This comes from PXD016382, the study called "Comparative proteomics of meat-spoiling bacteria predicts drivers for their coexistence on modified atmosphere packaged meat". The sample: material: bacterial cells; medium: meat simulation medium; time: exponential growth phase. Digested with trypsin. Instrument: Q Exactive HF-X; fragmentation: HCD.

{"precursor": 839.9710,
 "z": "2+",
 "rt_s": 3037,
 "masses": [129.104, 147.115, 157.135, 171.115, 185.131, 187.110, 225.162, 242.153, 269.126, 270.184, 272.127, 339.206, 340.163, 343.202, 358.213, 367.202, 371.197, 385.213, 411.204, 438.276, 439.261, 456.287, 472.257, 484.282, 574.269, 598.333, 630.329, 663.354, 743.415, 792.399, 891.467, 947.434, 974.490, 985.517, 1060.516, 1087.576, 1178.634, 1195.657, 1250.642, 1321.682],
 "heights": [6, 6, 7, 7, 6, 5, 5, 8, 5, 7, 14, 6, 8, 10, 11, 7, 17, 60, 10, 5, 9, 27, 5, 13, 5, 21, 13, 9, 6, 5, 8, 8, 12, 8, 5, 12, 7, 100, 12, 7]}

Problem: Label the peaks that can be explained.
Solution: 129.104 y1-H2O, 147.115 y1, 171.115 b2, 242.153 internal-QL, 270.184 b3, 272.127 internal-GVD, 358.213 y3, 367.202 b4-H2O, 371.197 internal-GVDV, 385.213 b4, 456.287 a5, 472.257 y4, 484.282 b5, 598.333 y11++, 630.329 y6, 743.415 y7, 985.517 y9, 1178.634 y11-NH3, 1195.657 y11

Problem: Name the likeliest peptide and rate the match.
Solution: LGVDVPLNQLGTNPNK
Estimated confidence: confident, 99%
Other candidates: none close
Probably co-isolated: AGGTAAYIDAENALDVK, charge 2, m/z 839.93; its peaks: 974.490 y9, 1087.576 y10, 1250.642 y11, 1321.682 y12